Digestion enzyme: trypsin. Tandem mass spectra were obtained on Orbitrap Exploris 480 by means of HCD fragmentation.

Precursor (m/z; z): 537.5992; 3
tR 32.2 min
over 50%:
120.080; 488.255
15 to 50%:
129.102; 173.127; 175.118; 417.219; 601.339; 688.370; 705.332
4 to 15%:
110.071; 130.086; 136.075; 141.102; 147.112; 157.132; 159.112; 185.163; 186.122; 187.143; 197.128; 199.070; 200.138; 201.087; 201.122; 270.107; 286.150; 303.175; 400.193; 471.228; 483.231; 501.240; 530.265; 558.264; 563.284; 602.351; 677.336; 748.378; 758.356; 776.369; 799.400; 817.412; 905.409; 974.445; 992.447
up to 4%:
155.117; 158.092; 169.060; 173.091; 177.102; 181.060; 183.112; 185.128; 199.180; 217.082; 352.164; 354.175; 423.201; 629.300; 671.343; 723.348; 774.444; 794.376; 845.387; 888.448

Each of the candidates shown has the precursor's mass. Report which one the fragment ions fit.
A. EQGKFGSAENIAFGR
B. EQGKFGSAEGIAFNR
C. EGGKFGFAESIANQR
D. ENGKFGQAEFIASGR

It is C, EGGKFGFAESIANQR. Ion matches (b and y): 2 for A, 2 for B, 10 for C and 1 for D.

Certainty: 0.99
Fragment annotation:
ion	m/z
imm F	120.080
IA-CO internal	157.132
y1-NH3	158.092
b2-H2O	169.060
AE-CO internal	173.091
SI-CO internal	173.127
y1	175.118
SI-H2O internal	183.112
IA internal	185.128
GK internal	186.122
ES-H2O internal	199.070
AE internal	201.087
SI internal	201.122
ES internal	217.082
y2-NH3	286.150
y2	303.175
FGF internal	352.164
b4-H2O	354.175
y3-NH3	400.193
y3	417.219
FGFA internal	423.201
y4-NH3	471.228
y4	488.255
b5-H2O	501.240
b6-H2O	558.264
y5	601.339
y6-NH3	671.343
y6	688.370
b7-H2O	705.332
b7	723.348
b8-H2O	776.369
b8	794.376
y7-H2O	799.400
y7	817.412
y8	888.448
b9-H2O	905.409
b10-H2O	992.447